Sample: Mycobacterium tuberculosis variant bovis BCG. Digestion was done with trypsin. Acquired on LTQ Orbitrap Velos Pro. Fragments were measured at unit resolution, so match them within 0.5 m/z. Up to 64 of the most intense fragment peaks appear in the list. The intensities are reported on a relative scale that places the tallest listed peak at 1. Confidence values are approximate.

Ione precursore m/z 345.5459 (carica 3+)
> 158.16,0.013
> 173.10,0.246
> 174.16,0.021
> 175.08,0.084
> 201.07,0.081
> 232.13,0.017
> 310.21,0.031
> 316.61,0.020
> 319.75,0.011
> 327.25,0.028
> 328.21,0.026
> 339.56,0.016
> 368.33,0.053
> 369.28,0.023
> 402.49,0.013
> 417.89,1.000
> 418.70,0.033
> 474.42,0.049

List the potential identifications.
SLVRPLHGR
Chance of being right: 99%

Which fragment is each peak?
173.10 = a2, 175.08 = y1, 201.07 = b2, 316.61 = y8+++, 368.33 = y6++, 417.89 = y7++, 474.42 = y8++

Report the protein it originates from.
Large ribosomal subunit protein uL2 (rplB, P9WHA5), residues 32 to 40.

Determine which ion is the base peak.
That's y7++ at m/z 417.89, in other words the last 7 residues (VRPLHGR), charge 2+.

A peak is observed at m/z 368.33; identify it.
m/z 368.33 is identified as y6++, representing the last 6 residues (RPLHGR), charge 2+.

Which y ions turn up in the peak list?
y1, y6, y7 and y8.